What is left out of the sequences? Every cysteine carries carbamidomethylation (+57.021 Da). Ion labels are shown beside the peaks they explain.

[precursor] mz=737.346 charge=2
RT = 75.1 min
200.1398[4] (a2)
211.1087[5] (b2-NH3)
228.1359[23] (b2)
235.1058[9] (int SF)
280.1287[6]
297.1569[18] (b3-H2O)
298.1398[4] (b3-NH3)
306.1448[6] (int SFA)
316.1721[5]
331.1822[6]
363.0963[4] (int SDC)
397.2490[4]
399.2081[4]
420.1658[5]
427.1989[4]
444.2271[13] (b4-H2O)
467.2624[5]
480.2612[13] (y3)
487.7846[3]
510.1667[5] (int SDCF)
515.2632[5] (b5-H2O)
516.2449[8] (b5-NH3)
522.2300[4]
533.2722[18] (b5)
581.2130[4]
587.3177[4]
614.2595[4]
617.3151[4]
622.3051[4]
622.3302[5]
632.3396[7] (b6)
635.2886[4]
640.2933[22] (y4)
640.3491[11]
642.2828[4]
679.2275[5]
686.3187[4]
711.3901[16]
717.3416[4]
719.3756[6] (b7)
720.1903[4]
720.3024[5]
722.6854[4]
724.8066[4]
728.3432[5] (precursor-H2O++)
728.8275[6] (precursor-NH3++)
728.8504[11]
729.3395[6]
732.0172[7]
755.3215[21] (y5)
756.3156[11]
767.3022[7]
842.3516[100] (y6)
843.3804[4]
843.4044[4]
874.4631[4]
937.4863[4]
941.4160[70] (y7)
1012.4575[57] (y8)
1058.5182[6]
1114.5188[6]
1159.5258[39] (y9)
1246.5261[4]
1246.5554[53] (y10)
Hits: {"NLSFAVSDCFWK": "almost certain"}
Formula: C68H96N16O19S | Theoretical neutral mass: 1472.6758 Da | Explained intensity: 72% | Bond coverage: 8 of 11 | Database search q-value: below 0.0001 | Observed mass: 1472.677 Da

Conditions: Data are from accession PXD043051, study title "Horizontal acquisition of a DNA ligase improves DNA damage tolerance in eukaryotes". Sampled organism(s): Adineta vaga. Sample details: material: whole animal soluble protein extract. Enzyme used for proteolysis: trypsin. Recorded on timsTOF Pro.